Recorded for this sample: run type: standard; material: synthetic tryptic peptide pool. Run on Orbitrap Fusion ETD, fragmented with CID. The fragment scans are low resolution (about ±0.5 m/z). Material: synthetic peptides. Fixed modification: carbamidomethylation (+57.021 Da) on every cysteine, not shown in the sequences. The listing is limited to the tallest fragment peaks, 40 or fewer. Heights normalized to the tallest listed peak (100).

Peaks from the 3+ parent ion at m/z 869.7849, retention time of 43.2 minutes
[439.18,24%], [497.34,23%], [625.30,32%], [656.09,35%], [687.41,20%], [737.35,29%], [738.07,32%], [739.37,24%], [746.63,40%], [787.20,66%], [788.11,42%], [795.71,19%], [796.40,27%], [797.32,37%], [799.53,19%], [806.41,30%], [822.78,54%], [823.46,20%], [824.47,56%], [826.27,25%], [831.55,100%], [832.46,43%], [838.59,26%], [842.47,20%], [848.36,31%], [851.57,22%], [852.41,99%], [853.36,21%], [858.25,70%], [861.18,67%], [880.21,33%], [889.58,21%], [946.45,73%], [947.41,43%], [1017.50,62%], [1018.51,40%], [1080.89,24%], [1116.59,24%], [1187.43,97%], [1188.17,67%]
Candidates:
- HPSTLQLPHLGFYVAN(deam)GSGLSPSAR - 65%
Precursor neutral mass: 2606.333 Da
Matched peaks:
[439.18,24%] "unassigned", [497.34,23%] "unassigned", [625.30,32%] "unassigned", [656.09,35%] "unassigned", [687.41,20%] "y7", [737.35,29%] "b13-H2O 2+", [738.07,32%] "unassigned", [739.37,24%] "unassigned", [746.63,40%] "b13 2+", [787.20,66%] "unassigned", [788.11,42%] "unassigned", [795.71,19%] "unassigned", [796.40,27%] "b14 2+", [797.32,37%] "unassigned", [799.53,19%] "unassigned", [806.41,30%] "unassigned", [822.78,54%] "unassigned", [823.46,20%] "unassigned", [824.47,56%] "y24 3+", [826.27,25%] "unassigned", [831.55,100%] "y9 or b15 2+", [832.46,43%] "unassigned", [838.59,26%] "unassigned", [842.47,20%] "unassigned", [848.36,31%] "unassigned", [851.57,22%] "unassigned", [852.41,99%] "unassigned", [853.36,21%] "unassigned", [858.25,70%] "unassigned", [861.18,67%] "unassigned", [880.21,33%] "unassigned", [889.58,21%] "unassigned", [946.45,73%] "y10", [947.41,43%] "y10 isotope", [1017.50,62%] "y11", [1018.51,40%] "y11 isotope", [1080.89,24%] "unassigned", [1116.59,24%] "y12", [1187.43,97%] "y23 2+", [1188.17,67%] "unassigned"